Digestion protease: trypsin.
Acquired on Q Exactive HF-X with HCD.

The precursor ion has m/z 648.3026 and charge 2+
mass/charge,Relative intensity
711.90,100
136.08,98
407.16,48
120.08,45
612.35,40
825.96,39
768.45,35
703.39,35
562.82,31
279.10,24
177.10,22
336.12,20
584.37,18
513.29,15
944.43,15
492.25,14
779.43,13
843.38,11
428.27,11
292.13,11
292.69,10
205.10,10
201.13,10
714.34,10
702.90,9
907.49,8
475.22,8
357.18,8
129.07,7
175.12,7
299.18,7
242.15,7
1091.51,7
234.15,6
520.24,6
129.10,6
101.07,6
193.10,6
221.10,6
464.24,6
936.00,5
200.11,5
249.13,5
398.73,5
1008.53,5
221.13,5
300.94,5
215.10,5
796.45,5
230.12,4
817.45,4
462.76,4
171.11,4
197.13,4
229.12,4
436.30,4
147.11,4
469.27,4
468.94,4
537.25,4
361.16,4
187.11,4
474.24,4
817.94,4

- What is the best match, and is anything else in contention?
  GFFTESYTESK - 99%

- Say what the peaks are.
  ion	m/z
Imm-F	120.08
y1-H2O	129.10
Imm-Y	136.08
y1	147.11
a2	177.10
b2	205.10
y2	234.15
y4	464.24
y9-H2O 2+	537.25
y6	714.34
y7	843.38
y8	944.43
y9	1091.51
Looks chimeric with: AGYDIQAVVTQPDRPVGR (3+), giving b2 129.07, y1 175.12, b3 292.13, b4 407.16, b5 520.24, y5 584.37, y7 796.45